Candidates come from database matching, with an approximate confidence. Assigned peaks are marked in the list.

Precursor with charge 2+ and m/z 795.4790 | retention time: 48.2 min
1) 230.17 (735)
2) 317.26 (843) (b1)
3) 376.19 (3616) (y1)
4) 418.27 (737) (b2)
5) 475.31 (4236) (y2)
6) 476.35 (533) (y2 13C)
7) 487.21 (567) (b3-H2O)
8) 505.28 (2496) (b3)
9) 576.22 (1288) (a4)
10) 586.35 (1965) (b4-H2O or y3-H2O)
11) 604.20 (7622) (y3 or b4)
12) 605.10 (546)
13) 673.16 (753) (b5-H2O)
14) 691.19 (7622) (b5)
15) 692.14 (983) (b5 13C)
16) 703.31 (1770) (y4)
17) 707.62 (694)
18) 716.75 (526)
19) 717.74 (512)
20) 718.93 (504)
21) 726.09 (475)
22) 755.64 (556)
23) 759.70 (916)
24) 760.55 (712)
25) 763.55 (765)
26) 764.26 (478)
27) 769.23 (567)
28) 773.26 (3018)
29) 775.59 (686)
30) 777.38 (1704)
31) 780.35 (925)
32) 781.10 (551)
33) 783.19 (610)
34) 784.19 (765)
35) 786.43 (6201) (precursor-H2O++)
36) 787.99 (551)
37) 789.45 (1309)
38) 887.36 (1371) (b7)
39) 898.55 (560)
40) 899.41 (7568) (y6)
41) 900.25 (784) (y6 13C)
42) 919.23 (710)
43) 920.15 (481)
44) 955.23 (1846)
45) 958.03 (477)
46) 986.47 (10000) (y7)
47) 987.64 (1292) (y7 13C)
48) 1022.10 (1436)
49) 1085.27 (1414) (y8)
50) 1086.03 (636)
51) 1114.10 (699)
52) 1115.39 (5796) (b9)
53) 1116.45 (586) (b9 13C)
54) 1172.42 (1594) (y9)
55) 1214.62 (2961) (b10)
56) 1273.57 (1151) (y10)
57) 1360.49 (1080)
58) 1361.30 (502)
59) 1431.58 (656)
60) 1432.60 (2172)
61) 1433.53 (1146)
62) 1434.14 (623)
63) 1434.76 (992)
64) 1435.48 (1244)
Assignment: (tmt)-STSVSPVVEVK(tmt), 0.99
Modifications: a TMT 6/10/11-plex tag on the N-terminus and a TMT 6/10/11-plex tag on K11; Calculated mass: 1588.9442 Da; Mass error: -0.5 ppm; Cleavages seen: 8 of 10; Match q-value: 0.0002; Protein: SH3 domain-binding protein 4 (Sh3bp4, Q921I6); Residues: 370-380; Residues the ladder does not order: P6-V7, V8-E9

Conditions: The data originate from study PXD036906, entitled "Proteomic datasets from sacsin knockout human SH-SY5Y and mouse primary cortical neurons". The sample was prepared from Mus musculus. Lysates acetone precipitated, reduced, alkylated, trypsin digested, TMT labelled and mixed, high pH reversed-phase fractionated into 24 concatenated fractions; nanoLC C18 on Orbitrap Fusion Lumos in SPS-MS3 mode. The digestion used trypsin. Fragmentation was done with CID. Fragment m/z values are accurate only to about 0.5.